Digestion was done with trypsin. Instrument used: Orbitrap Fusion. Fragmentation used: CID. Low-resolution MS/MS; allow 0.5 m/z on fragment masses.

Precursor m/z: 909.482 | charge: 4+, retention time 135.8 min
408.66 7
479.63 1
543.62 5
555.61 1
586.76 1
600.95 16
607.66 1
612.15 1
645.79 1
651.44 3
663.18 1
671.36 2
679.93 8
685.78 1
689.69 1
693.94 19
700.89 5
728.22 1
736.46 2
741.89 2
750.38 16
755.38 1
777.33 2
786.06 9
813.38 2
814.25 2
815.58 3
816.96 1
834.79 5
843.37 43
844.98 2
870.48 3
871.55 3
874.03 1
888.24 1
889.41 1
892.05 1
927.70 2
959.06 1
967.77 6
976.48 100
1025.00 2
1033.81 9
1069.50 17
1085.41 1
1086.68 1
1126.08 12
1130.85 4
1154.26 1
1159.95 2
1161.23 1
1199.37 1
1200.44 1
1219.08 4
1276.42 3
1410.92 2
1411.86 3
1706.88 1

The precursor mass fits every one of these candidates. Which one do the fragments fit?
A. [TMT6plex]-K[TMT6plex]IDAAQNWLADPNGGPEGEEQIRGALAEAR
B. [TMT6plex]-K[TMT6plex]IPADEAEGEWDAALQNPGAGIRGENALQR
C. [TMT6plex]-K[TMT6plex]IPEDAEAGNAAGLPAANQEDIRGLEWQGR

Selected: A, [TMT6plex]-K[TMT6plex]IDAAQNWLADPNGGPEGEEQIRGALAEAR.

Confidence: 99%
Matched peaks:
mz,ion
408.66,b3^2
543.62,b6^2
750.38,b9^2
813.38,y15^2
815.58,b3
843.37,y8
870.48,y17^2
927.70,y18^2
976.48,y19^2
1033.81,y20^2
1069.50,y21^2
1130.85,b28^3
1219.08,y23^2
1276.42,b20^2